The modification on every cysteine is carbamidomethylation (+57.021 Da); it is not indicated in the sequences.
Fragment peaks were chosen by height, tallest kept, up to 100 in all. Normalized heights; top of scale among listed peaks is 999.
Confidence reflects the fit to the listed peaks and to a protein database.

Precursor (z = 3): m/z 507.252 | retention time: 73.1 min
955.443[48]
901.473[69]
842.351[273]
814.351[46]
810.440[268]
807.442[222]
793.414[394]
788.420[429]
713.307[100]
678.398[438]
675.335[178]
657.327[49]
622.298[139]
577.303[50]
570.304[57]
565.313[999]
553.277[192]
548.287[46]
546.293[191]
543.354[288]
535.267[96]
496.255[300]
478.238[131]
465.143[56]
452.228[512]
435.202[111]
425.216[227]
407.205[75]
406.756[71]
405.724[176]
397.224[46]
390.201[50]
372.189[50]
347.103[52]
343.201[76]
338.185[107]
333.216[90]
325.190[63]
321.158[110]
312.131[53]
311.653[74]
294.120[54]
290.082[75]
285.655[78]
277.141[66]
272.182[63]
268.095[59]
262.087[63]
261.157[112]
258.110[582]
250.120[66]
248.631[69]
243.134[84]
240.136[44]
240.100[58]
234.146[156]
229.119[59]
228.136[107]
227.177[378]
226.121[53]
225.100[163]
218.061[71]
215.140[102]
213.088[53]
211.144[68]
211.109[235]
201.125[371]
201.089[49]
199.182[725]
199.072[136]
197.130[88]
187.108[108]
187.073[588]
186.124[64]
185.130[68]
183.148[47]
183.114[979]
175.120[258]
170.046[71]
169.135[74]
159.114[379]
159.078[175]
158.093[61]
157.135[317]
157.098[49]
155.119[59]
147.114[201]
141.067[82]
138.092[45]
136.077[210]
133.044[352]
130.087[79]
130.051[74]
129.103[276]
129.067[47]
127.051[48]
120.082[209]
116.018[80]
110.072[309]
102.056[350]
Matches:
1. HSSLAGCQ[Deamidated]IINYR - 0.99
Modifications: deamidation on Q8
Calculated monoisotopic mass: 1518.7249 Da
Matched intensity: 33%
Cleavages seen: 11 of 12
Protein match: Clathrin heavy chain 1 (CLTC, Q00610)
Residues: 145-157
Protein's organism: Homo sapiens
Residues the ladder does not order: H1-S2
Peak annotations: Imm-H at 110.072, Imm-C(cam) at 133.044, Imm-Y at 136.077, y1-NH3 at 158.093, y1 at 175.120, b2 at 225.100, b5 2+ at 248.631, b6 2+ at 277.141, b3-H2O at 294.120, b3 at 312.131, y2-NH3 at 321.158, y2 at 338.185, int(GCQ[Deamidated]) at 347.103, a4 at 397.224, b4-H2O at 407.205, b4 at 425.216, y3-NH3 at 435.202, y3 at 452.228, b5 at 496.255, b6-H2O at 535.267, y4-NH3 at 548.287, b6 at 553.277, y4 at 565.313, y5 at 678.398, b7 at 713.307, y6 at 807.442, a8 at 814.351, b8 at 842.351, b9 at 955.443

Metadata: Origin (species): Homo sapiens. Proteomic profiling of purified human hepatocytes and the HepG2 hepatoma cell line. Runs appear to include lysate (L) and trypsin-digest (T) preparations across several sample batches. The sample: method: Q Exactive, LC-MS/MS. Proteolysis was carried out with trypsin. Precursors were fragmented using HCD.